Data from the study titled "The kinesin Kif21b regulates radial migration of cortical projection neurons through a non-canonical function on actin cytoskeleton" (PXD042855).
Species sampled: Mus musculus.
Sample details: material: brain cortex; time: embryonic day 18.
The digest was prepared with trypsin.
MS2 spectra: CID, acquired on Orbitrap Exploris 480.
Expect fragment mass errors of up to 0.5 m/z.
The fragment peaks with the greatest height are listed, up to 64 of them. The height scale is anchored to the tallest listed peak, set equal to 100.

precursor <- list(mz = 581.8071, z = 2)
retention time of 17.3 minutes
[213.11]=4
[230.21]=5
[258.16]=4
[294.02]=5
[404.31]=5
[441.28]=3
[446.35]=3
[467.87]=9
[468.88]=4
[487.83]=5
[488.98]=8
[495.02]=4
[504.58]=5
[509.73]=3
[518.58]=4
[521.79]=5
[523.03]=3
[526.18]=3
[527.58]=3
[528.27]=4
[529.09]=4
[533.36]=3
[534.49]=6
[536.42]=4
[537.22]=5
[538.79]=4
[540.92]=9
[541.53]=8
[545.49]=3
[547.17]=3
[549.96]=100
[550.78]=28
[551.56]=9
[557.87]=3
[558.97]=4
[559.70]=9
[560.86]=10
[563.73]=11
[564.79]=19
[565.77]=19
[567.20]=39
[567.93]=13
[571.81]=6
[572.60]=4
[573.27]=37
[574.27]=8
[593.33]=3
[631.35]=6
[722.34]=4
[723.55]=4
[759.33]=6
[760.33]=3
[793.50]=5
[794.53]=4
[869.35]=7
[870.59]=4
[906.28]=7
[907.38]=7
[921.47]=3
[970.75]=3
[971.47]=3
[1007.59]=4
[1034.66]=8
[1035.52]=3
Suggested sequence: KLQAEVAEM[+15.9949]K
Estimated confidence: fairly confident, 90%
Formula: C49H87N13O17S | Precursor mass error: -5.8 ppm | Share of listed intensity explained: 4% | From protein: Kinesin-like protein KIF21B (Kif21b, Q9QXL1) | Protein positions: 748-757 | Protein's organism: Mus musculus
Peak labels: [(294.02, "y2+"), (441.28, "b4+"), (593.33, "y5+"), (869.35, "b8+"), (921.47, "y8+")]